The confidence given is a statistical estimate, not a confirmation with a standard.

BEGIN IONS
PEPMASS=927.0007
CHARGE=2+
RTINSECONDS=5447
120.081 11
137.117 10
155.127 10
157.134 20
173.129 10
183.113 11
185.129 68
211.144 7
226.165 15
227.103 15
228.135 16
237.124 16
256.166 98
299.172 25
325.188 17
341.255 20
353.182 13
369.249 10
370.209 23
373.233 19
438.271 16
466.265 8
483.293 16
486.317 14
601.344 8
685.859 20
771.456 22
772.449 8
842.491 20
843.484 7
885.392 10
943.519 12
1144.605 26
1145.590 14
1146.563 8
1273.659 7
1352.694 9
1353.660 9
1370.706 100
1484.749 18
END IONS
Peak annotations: 1370.706: y_13, 256.166: b_3, 185.129: b_2, 1144.605: y_11, 299.172: int ALN, 370.209: int AALN, 771.456: y_7, 341.255: a_4, 157.134: a_2, 842.491: y_8, 685.859: y_13^2, 373.233: y_3, 1484.749: y_14, 325.188: int LNP, 228.135: int LN, 483.293: b_5, 227.103: int PE, 226.165: y_2, 486.317: y_4, 120.081: Imm-F, 137.117: y_1-18, 369.249: b_4, 155.127: y_1, 1352.694: y_13-18, 601.344: y_5, 466.265: b_5-17, 1273.659: y_12
Suggested sequence: LAALNPESNTAGLDIFAK(+8)
Reliability: 99%
PTMs: a heavy SILAC label on K18
Elemental formula: C76[13C]6H133N19[15N]2O27
Theoretical neutral mass: 1851.9822 Da
Intensity explained: 82%
Backbone bonds with an ion: 13 of 17
Source protein: Chloride intracellular channel protein 1 (CLIC1, O00299)
Residues: 96-113
Taxon: Homo sapiens
Stretches of unproven order: L1-A2, S8-T10, G12-L13

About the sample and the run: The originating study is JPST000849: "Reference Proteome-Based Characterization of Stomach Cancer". The sample was sourced from Homo sapiens. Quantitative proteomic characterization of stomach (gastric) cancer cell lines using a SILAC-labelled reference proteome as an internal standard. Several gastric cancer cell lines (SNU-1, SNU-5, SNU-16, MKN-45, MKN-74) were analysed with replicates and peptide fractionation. Conditions of this sample: strain: SNU-1; material: cells; health: stomach cancer; fraction: fraction 7. Proteins were proteolysed with trypsin. The measurements used Q Exactive as the mass spectrometer and HCD for fragmentation.